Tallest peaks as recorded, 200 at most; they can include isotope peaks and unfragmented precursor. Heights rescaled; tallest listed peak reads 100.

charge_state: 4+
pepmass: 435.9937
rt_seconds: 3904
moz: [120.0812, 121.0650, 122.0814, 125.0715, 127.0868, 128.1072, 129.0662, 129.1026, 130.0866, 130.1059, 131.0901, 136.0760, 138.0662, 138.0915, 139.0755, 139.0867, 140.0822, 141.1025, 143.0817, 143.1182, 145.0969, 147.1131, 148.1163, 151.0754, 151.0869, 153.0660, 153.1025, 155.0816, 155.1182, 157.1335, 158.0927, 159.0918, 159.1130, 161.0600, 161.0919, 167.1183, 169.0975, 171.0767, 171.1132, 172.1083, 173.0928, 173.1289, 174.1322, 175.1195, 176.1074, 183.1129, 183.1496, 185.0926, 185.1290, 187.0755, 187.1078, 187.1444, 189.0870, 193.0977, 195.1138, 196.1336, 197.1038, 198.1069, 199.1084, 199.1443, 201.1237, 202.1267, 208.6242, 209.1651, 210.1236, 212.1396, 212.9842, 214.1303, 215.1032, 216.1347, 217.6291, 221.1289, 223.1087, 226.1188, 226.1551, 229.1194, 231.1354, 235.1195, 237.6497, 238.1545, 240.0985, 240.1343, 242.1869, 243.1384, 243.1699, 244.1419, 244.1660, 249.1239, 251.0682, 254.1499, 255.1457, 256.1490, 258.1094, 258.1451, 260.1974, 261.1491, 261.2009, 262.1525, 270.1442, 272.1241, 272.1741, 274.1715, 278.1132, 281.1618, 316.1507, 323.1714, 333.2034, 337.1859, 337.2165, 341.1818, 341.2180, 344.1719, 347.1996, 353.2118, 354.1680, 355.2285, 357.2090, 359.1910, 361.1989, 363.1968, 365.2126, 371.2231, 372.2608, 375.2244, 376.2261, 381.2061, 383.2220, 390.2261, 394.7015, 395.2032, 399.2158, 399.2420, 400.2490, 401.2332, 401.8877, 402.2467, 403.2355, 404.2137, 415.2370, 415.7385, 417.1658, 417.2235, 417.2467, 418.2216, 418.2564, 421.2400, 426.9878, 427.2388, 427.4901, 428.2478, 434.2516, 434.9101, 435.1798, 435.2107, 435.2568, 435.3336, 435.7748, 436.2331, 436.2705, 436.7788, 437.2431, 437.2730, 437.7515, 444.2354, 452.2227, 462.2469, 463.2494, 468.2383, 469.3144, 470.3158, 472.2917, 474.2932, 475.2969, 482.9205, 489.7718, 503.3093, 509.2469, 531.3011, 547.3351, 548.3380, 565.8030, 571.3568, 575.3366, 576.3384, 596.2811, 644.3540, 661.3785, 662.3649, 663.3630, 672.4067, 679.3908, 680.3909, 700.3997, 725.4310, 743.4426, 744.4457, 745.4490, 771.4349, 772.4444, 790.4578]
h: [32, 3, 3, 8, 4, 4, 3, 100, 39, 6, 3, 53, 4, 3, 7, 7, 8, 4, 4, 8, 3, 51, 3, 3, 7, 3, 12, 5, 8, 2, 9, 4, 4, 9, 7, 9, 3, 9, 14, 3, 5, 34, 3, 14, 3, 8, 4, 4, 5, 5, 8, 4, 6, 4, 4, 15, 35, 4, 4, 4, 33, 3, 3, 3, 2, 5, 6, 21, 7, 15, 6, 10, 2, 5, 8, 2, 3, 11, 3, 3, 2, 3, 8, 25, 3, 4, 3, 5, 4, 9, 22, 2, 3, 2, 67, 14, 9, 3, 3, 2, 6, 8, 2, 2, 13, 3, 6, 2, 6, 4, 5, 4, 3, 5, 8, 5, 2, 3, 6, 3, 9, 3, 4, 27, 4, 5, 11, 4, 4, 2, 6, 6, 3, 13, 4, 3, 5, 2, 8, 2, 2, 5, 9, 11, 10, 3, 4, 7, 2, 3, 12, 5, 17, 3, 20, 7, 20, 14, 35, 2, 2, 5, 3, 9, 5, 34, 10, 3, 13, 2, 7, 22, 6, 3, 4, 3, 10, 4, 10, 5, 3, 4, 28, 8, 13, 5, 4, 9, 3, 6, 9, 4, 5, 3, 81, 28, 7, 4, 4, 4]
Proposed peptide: GRFTISKTSSTTVDLK, probability 99%
PTMs: none; Backbone bonds with an ion: 11 of 15; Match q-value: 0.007; Observed mass: 1739.946 Da; Residues whose order the peaks leave open: G1-R2, T8-S9, S10-T12
What each peak is: 120.0812 immonium F, 129.1026 y1-18, 130.0866 y1-17, 130.1059 y1-18+i, 131.0901 y1-17+i, 147.1131 y1, 148.1163 y1+i, 197.1038 b2-17, 198.1069 b2-17+i, 214.1303 b2, 237.6497 y4^2, 242.1869 y2-18, 243.1699 y2-17, 260.1974 y2, 261.2009 y2+i, 316.1507 int(TVD), 323.1714 b6-17^2, 333.2034 a3, 344.1719 b3-17, 361.1989 b3, 375.2244 y3, 376.2261 y3+i, 404.2137 int(SKTS), 427.2388 y12^3, 434.2516 a4, 444.2354 b4-18, 462.2469 b4, 463.2494 b4+i, 474.2932 y4, 475.2969 y4+i, 489.7718 b9^2, 531.3011 y10-18^2, 547.3351 a5, 548.3380 a5+i, 575.3366 b5, 576.3384 b5+i, 644.3540 b6-18, 662.3649 b6, 663.3630 b6+i, 790.4578 b7

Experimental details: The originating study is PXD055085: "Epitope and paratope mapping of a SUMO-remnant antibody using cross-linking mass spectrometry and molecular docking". Derived from Oryctolagus sp. 'Rabbit_OD'. Experimental condition: material: purified SUMO-remnant antibody; dose: 1 µg antibody; extract: trypsin digest. Digest: trypsin. Fragmentation: HCD.